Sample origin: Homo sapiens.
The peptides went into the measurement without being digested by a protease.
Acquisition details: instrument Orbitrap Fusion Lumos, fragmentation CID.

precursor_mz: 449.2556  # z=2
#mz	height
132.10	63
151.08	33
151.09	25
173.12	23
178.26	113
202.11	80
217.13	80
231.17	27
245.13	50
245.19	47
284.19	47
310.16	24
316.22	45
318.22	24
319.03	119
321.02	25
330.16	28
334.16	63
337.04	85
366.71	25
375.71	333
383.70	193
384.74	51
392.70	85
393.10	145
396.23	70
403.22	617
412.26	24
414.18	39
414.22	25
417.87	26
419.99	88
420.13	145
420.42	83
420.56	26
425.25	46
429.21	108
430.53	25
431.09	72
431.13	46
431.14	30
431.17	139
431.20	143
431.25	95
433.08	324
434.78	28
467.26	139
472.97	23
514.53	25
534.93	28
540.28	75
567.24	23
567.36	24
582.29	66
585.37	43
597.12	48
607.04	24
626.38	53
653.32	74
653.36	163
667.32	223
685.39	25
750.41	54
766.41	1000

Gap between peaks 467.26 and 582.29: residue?
Gap of 115.03 observed, consistent with residue mass 115.03 for aspartate (D).

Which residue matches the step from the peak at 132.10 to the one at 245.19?
The spacing of 113.09 matches leucine or isoleucine (L/I), whose residue mass is 113.08.

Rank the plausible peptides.
APQVADAIL
Certainty: almost certain

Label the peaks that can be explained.
y1 132.10
b2-H2O 151.09
y2 245.19
y3 316.22
b4 396.23
y4 431.25
b5 467.26
b6 582.29
b7 653.32
b8 766.41
Likely co-fragmented peptide: FPLDGHVL, 2+, precursor 449.24. Ions: y2 231.17, b2 245.13, y4 425.25, y5 540.28, y6 653.36, b6 667.32, y7 750.41